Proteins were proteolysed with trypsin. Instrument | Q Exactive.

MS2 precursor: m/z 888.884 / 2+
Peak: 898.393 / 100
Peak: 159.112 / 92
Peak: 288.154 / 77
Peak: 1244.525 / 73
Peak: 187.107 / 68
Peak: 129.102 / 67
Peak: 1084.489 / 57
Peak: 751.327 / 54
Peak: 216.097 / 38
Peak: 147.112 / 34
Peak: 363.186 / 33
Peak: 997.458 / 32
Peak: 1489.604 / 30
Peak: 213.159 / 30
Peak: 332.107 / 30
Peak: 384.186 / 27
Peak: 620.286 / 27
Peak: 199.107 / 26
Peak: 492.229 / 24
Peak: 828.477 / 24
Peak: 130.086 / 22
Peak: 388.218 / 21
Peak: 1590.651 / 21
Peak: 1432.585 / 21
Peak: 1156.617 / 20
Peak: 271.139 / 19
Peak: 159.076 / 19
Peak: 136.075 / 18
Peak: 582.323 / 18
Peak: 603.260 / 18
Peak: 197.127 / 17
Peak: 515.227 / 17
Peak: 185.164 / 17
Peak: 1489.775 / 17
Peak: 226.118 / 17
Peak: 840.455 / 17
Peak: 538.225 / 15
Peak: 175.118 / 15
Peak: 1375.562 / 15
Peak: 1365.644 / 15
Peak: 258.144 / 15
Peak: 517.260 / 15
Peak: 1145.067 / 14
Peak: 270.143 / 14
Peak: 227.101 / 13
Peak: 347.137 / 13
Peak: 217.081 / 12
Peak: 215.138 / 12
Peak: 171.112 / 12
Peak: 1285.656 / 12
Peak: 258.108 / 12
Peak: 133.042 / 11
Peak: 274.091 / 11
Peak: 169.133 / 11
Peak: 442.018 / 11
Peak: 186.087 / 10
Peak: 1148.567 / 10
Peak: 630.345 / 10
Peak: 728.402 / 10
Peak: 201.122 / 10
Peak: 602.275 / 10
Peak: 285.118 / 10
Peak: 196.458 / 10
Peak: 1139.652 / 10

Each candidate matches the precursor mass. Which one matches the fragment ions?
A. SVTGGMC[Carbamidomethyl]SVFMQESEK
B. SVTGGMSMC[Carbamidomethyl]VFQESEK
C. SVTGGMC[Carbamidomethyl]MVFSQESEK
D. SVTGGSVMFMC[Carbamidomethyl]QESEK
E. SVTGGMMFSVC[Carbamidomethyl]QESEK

A
Matched b and y ions per candidate: 15 for A, 11 for B, 12 for C, 11 for D and 13 for E.

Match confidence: near certain, 99%
Fragment ions: 147.112 y1, 363.186 y3, 492.229 y4, 620.286 y5, 751.327 y6, 898.393 y7, 997.458 y8, 1084.489 y9, 1244.525 y10, 1375.562 y11, 1432.585 y12, 1489.604 y13, 1590.651 y14, 187.107 b2, 288.154 b3, 129.102 y1-H2O, 130.086 y1-NH3, 258.144 y2-H2O, 602.275 y5-H2O, 603.260 y5-NH3, 270.143 b3-H2O, 384.186 b5-H2O, 515.227 b6-H2O, 159.112 a2, 159.076 internal TG, 201.122 internal VT, 216.097 internal TGG, 217.081 internal ES, 258.108 internal QE, 347.137 internal C[Carbamidomethyl]SV, 133.042 immonium C(cam)